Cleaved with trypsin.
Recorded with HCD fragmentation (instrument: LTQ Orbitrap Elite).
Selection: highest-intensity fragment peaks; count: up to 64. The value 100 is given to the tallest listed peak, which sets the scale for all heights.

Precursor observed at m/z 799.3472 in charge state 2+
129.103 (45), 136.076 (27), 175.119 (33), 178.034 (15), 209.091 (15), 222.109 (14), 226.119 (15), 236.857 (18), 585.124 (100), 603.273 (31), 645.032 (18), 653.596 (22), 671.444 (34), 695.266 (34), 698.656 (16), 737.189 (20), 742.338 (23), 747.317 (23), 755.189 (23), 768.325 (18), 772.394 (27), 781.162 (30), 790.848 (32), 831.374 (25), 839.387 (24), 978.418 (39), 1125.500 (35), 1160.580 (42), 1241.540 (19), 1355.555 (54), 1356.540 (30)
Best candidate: NKDDFFNNPESDR
How sure: 0.99
Competing matches: none found
Monoisotopic mass: 1596.6805 Da
Mass error: -0.4 ppm
Share of listed intensity explained: 32%
Backbone bonds with an ion: 7 of 12
Order not shown by the fragments: P9-D12
Annotation:
175.12  y1
226.12  b2-NH3
603.27  y5
742.34  y12^2
790.85  p-NH3^2
831.37  y7
978.42  y8
1125.50  y9
1355.56  y11